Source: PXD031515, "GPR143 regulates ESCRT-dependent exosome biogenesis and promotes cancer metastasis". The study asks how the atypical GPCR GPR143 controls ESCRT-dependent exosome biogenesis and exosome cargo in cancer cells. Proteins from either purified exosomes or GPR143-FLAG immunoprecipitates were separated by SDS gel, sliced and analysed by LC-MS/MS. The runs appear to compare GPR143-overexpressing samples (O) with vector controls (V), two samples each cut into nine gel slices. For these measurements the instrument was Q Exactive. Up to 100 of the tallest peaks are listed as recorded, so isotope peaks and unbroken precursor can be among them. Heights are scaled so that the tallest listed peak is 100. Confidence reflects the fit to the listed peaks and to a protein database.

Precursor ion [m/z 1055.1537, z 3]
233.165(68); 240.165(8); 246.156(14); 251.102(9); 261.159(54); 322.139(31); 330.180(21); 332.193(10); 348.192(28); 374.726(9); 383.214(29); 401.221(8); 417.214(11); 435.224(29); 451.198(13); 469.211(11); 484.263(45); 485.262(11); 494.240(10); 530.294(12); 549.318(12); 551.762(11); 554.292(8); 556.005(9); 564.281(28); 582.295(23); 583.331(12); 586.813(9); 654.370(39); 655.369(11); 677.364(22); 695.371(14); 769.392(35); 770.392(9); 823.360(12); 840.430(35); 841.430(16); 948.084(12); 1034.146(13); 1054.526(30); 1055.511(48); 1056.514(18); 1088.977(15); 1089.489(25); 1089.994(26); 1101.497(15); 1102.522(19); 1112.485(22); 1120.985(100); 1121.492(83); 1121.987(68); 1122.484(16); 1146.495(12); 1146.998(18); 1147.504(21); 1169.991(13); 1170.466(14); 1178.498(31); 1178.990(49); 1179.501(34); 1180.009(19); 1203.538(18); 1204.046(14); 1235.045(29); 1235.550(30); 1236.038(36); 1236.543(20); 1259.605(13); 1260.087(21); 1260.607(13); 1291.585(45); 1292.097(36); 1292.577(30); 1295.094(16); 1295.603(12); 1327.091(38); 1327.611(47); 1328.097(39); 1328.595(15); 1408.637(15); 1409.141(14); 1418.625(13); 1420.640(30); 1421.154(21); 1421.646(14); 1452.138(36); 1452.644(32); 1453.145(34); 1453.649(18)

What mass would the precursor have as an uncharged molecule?
3162.439 Da, i.e. (m/z − 1.00728) × 3.

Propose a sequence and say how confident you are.
  FLSYALIDPTHEGTAEGMENM(+15.99)ADAVTHAR, 0.85
  FLSYALIDPTHEGTAEGM(+15.99)ENMADAVTHAR, 0.10

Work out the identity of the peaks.
y2 at 246.156, y3 at 383.214, y4 at 484.263, y5 at 583.331, y6 at 654.370, y7 at 769.392, y8 at 840.430, y9(2+) at 494.240, y10 at 1101.497, y13 at 1418.625, y21(2+) at 1120.985, y22(2+) at 1178.498, y23(2+) at 1235.045, y24(2+) at 1291.585, y25(2+) at 1327.091, y26(2+) at 1408.637, y27(2+) at 1452.138, b2 at 261.159, b3 at 348.192, b5 at 582.295, b6 at 695.371, b20(2+) at 1088.977, y21-NH3(2+) at 1112.485, y22-CH4SO(2+) at 1146.495, y22-NH3(2+) at 1169.991, y25-CH4SO(2+) at 1295.094, b3-H2O at 330.180, b5-H2O at 564.281, b6-H2O at 677.364, a2 at 233.165, a5 at 554.292, internal SY at 251.102, internal SYA at 322.139, internal LSYA at 435.224, internal DPTH at 451.198, y4 isotope at 485.262, y6 isotope at 655.369, y7 isotope at 770.392, y8 isotope at 841.430, b20(2+) isotope at 1089.489, b20(2+) 2nd isotope at 1089.994, y21(2+) isotope at 1121.492, y21(2+) 2nd isotope at 1121.987, y21(2+) 3rd isotope at 1122.484, y22-CH4SO(2+) isotope at 1146.998, y22-CH4SO(2+) 2nd isotope at 1147.504, y22(2+) isotope at 1178.990, y22(2+) 2nd isotope at 1179.501, y22(2+) 3rd isotope at 1180.009, y23(2+) isotope at 1235.550, y23(2+) 2nd isotope at 1236.038, y23(2+) 3rd isotope at 1236.543, y24(2+) isotope at 1292.097, y25-CH4SO(2+) isotope at 1295.603, y25(2+) isotope at 1327.611, y25(2+) 2nd isotope at 1328.097, y25(2+) 3rd isotope at 1328.595, y26(2+) isotope at 1409.141, y27(2+) isotope at 1452.644, y27(2+) 2nd isotope at 1453.145, y27(2+) 3rd isotope at 1453.649

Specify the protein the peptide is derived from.
Golgi-specific brefeldin A-resistance guanine nucleotide exchange factor 1 (GBF1, Q92538), residues 92 to 120.